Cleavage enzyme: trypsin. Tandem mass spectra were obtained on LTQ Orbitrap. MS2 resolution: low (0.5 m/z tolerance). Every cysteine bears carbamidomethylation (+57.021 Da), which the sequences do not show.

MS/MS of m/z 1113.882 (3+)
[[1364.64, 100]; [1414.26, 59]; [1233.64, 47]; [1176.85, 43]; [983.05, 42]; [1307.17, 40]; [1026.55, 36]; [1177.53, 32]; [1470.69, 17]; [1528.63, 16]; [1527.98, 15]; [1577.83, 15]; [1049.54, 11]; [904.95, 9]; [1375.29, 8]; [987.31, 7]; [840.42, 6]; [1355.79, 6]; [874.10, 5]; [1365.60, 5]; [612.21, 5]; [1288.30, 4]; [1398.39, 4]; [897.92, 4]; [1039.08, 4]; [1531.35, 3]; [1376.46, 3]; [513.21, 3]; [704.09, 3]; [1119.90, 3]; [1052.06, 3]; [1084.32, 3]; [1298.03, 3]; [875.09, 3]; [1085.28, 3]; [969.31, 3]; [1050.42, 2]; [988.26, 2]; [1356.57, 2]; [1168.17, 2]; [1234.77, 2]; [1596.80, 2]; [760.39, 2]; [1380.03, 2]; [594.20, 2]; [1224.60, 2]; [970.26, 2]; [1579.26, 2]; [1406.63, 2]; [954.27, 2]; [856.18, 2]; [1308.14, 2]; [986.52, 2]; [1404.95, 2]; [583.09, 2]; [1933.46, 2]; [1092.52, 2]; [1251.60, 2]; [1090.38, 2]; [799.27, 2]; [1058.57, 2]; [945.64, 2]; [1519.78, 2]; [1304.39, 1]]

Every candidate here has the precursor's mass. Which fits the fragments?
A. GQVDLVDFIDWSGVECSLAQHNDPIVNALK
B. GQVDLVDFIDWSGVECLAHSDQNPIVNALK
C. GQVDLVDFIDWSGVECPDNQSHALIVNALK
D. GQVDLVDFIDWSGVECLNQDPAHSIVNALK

D, i.e. GQVDLVDFIDWSGVECLNQDPAHSIVNALK. Series b and y, matched ions: 25 for A, 28 for B, 26 for C and 30 for D.

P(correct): 99%
Peak labels:
| m/z | ion |
|---|---|
| 513.21 | b5 |
| 612.21 | b6 |
| 760.39 | y14++ |
| 840.42 | y15++ |
| 874.10 | b8 |
| 875.09 | b8 M+1 |
| 904.95 | y16++ |
| 969.31 | b9-H2O |
| 970.26 | b9-H2O M+1 |
| 983.05 | y18++ |
| 987.31 | b9 |
| 988.26 | b9 M+1 |
| 1026.55 | y19++ |
| 1049.54 | y10 |
| 1050.42 | y10 M+1 |
| 1052.06 | y28+++ |
| 1084.32 | b10-H2O |
| 1176.85 | y21++ |
| 1233.64 | y22++ |
| 1288.30 | b11 |
| 1298.03 | y23-H2O++ |
| 1307.17 | y23++ |
| 1364.64 | y24++ |
| 1375.29 | b12 |
| 1376.46 | b12 M+1 |
| 1398.39 | b25++ |
| 1414.26 | y25++ |
| 1470.69 | y26++ |
| 1528.63 | y27++ |
| 1577.83 | y28++ |